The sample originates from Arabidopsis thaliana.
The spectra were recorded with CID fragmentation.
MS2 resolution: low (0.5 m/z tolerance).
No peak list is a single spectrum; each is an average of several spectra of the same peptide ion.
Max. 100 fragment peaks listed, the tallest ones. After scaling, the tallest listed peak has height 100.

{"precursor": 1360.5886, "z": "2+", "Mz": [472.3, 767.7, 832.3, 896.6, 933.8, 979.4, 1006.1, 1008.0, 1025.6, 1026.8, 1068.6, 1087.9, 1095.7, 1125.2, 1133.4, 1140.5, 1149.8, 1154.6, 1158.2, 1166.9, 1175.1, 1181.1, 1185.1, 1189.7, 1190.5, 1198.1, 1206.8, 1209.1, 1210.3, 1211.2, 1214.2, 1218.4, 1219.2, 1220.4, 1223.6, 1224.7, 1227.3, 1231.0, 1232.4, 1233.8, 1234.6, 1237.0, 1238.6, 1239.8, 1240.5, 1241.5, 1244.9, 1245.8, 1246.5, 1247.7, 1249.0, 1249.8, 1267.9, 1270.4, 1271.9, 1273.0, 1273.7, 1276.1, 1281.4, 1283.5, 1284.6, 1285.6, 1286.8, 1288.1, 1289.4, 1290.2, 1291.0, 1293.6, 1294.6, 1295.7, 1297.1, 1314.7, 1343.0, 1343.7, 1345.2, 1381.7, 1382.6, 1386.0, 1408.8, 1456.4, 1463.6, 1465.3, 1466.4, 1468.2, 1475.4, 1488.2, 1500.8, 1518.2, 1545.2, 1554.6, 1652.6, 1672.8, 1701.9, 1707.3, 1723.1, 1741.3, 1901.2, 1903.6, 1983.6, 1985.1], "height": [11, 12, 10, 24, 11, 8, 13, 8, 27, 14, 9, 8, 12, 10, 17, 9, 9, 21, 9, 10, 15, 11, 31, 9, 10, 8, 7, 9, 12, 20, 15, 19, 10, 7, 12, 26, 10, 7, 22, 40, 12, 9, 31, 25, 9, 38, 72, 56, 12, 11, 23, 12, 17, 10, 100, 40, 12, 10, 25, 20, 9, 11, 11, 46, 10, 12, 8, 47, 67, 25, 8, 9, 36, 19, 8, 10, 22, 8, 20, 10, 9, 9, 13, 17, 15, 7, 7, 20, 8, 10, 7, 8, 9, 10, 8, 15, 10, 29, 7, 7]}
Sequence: [+28.0313]-RSK[+28.0313]PIEEEETGSGSQS[+79.9663]GGES[+79.9663]PEAK[+28.0313] - possible; [+28.0313]-RSK[+28.0313]PIEEEETGSGS[+79.9663]QSGGES[+79.9663]PEAK[+28.0313] - unlikely; [+28.0313]-RSK[+28.0313]PIEEEETGS[+79.9663]GSQSGGES[+79.9663]PEAK[+28.0313] - unlikely
The peaks do not settle the modification site.
Matched peaks (top candidate): y4 at 472.3 | b6 at 767.7 | b7 at 896.6 | b8 at 1025.6 | b9 at 1154.6 | y11-18 at 1246.5 | y12-98 at 1223.6 | b10-17 at 1238.6 | b11-18 at 1294.6 | b12-18 at 1381.7 | b12-17 at 1382.6 | b10-17 13C at 1239.8